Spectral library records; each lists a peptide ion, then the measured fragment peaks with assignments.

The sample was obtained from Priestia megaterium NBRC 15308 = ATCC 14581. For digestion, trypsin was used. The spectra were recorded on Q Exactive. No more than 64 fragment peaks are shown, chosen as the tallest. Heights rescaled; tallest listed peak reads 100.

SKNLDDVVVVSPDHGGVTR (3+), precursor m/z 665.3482
(139.086 1)
(155.117 1)
(158.092 1) <y1-NH3>
(171.113 2)
(171.149 6) <internal-VV-CO>
(175.119 11) <y1>
(183.113 1)
(185.092 1) <internal-SP>
(187.107 4) <internal-VS>
(198.123 4) <b2-H2O>
(199.144 6) <internal-VV>
(200.139 7) <internal-NL-CO>
(208.108 3)
(211.108 2)
(213.087 1) <internal-PD>
(215.102 4) <internal-DV>
(216.134 13) <b2>
(226.119 2)
(228.134 7) <internal-NL>
(231.060 1) <internal-DD>
(253.092 1) <internal-DH>
(298.213 2) <internal-VVV>
(300.118 2) <internal-SPD>
(302.135 2)
(312.166 2) <b3-H2O>
(313.149 2) <b3-NH3>
(321.155 2)
(330.130 10) <internal-DDV>
(330.176 5) <b3>
(343.160 1) <internal-NLD>
(344.145 4) <internal-LDD>
(351.177 2) <internal-HGGV>
(353.665 1)
(397.209 2)
(410.707 3) <y8-H2O^2+>
(413.238 2) <internal-DVVV>
(429.198 9) <internal-DDVV>
(432.256 2) <y4>
(441.162 2)
(443.210 2) <internal-LDDV>
(458.185 4) <internal-NLDD>
(489.278 18) <y5>
(512.234 2)
(528.262 4)
(557.256 4)
(558.285 3) <b5>
(626.336 100) <y6>
(636.325 2)
(639.298 2)
(648.350 4)
(656.324 3)
(673.317 2) <b6>
(741.362 5) <y7>
(754.368 2) <b7-H2O>
(772.385 8) <b7>
(838.414 32) <y8>
(854.433 2)
(871.450 7) <b8>
(895.440 2)
(925.446 40) <y9>
(970.521 3) <b9>
(1024.519 24) <y10>
(1123.584 14) <y11>
(1222.662 8) <y12>
Estimated confidence: secure

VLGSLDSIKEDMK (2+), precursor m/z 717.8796
(104.053 8) <Imm-M>
(129.102 61) <y1-H2O>
(130.086 25) <y1-NH3>
(145.061 6) <internal-GS>
(147.113 42) <y1>
(169.098 4)
(171.112 4) <internal-LG>
(173.128 12) <internal-SL-CO>
(175.118 4)
(183.113 5) <internal-SL-H2O>
(185.165 100) <a2>
(199.071 3)
(201.123 7) <internal-SL>
(203.066 3) <internal-DS>
(212.139 5)
(213.160 35) <b2>
(214.118 9)
(217.134 8)
(227.066 3) <internal-ED-H2O>
(227.175 4)
(229.118 5) <internal-LD>
(240.133 29) <internal-KE-H2O>
(245.076 7) <internal-ED>
(245.130 3)
(258.145 11) <internal-KE>
(260.142 7) <y2-H2O>
(270.181 8) <b3>
(278.153 62) <y2>
(282.181 6)
(298.140 11) <internal-SLD-H2O>
(312.193 5)
(316.151 5) <internal-SLD>
(325.223 6)
(326.133 6)
(329.217 3) <a4>
(339.203 7) <b4-H2O>
(353.219 4)
(355.160 7) <internal-KED-H2O>
(357.213 7) <b4>
(373.171 18) <internal-KED>
(374.240 3)
(393.179 8) <y3>
(424.180 3)
(440.178 3)
(458.188 5)
(458.259 4) <internal-SIKE>
(473.309 8)
(486.256 5) <internal-IKED>
(504.213 13) <y4-H2O>
(522.223 15) <y4>
(537.267 4)
(555.276 6)
(573.287 15)
(583.286 4)
(632.302 6) <y5-H2O>
(650.317 17) <y5>
(668.347 4) <y12^2+>
(688.313 6)
(850.433 23) <y7>
(888.436 4)
(945.450 12)
(965.458 19) <y8>
(1078.539 6) <y9>
(1222.600 25) <y11>
Estimated confidence: secure